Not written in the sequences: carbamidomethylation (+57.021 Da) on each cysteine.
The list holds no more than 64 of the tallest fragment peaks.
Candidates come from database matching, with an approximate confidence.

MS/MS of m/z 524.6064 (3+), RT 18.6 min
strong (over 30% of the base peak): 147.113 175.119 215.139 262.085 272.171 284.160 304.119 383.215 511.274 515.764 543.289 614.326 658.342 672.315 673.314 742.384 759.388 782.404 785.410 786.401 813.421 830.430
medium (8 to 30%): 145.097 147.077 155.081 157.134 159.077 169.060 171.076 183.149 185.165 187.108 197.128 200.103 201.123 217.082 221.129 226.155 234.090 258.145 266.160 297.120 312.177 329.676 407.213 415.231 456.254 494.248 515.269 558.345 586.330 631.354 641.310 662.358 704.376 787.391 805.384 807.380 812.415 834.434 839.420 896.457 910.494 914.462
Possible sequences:
  GRLESAQATFQAHR (0.99)
Elemental formula: C66H106N24O21 | Calculated mass: 1570.7964 Da | Error: +0.6 ppm | Backbone bonds with an ion: 10 of 13 | Organism: Bos taurus | Measured neutral mass: 1570.797 Da
Peak assignments: int. SA = 159.077; y1 = 175.119; int. AQ = 200.103; int. ES = 217.082; y2 = 312.177; y5²⁺ = 329.676; y3 = 383.215; b8²⁺ = 407.213; b4 = 456.254; y4-NH3 = 494.248; y4 = 511.274; y9²⁺ = 515.269; b5 = 543.289; a6 = 586.330; b6 = 614.326; y5-NH3 = 641.310; y5 = 658.342; b7 = 742.384; y6 = 759.388; p²⁺ = 786.401; y7-H2O = 812.415; b8 = 813.421; y7 = 830.430; b9-H2O = 896.457; b9 = 914.462

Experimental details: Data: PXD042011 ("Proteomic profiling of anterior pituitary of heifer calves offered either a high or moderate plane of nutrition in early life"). Biological source: Bos taurus. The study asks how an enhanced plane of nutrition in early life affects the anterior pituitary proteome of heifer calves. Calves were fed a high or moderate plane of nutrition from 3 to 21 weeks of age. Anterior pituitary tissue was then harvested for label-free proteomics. Enzyme used for proteolysis: trypsin. The fragmentation method was HCD, and the measurements were made on Q Exactive HF.